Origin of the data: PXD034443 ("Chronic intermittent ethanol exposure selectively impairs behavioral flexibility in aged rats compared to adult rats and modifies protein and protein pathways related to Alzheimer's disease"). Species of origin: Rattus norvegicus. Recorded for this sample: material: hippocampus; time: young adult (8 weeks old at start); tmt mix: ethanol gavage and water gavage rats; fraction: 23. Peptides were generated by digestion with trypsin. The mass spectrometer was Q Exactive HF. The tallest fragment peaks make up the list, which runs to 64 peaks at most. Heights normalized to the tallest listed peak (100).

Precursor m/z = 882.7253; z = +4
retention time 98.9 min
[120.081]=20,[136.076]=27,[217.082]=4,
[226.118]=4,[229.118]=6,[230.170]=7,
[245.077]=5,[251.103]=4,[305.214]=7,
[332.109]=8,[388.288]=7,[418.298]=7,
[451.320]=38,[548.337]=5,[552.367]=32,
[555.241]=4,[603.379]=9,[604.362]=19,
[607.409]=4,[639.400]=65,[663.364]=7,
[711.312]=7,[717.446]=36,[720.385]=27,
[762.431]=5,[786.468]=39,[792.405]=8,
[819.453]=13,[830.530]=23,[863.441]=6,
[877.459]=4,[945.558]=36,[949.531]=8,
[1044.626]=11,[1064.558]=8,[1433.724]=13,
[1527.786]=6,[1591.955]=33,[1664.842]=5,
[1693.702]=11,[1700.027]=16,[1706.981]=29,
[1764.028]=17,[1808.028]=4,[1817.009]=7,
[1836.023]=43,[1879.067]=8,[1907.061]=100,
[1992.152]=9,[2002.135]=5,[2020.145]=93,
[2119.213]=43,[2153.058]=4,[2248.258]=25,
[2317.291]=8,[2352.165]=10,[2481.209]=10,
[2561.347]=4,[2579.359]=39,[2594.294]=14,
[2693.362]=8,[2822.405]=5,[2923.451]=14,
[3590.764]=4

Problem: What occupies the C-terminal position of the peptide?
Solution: Lysine (K)

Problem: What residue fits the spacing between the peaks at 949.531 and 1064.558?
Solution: The spacing of 115.027 matches aspartate (D), whose residue mass is 115.027.

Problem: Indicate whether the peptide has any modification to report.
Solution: Yes. Mods: a TMTpro tag on the N-terminus, a TMTpro tag on K9 and a TMTpro tag on K23.

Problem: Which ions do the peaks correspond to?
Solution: y1 +K[+304.2071] 451.320; y2 +T 552.367; y3 +S 639.400; y4 +F 786.468; y5 +Y 949.531; y6 +D 1064.558; b1 +[+304.2071]-L 418.298; b3 +AD 604.362; b4 +L 717.446; b5 +L 830.530; b6 +D 945.558; b7 +V 1044.626; b9 +DK[+304.2071] 1591.955; b10 +D 1706.981; b11 +E 1836.023; b12 +A 1907.061; b13 +L 2020.145; b14 +V 2119.213; b15 +E 2248.258; b18 +SED 2579.359; b13-18 2002.135; b16-18 2317.291; b18-18 2561.347; a11 1808.028; a12 1879.067; a13 1992.152; internal ES 217.082; internal DL 229.118; internal DE 245.077; internal SED 332.109; internal DK[+304.2071] 548.337; internal DK[+304.2071]D 663.364; internal DVDK[+304.2071] 762.431; internal DK[+304.2071]DE 792.405; immonium F 120.081; immonium Y 136.076; cleaved tag 305.214

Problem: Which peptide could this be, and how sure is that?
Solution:
1. [+304.2071]-LADLLDVDK[+304.2071]DEALVESEDYFSTK[+304.2071]: 99%

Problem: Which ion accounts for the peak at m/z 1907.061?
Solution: The peak at m/z 1907.061 comes from b12, that is, the first 12 residues (LADLLDVDKDEA), charge 1+.

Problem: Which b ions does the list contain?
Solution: b1, b3, b4, b5, b6, b7, b9, b10, b11, b12, b13, b14, b15 and b18.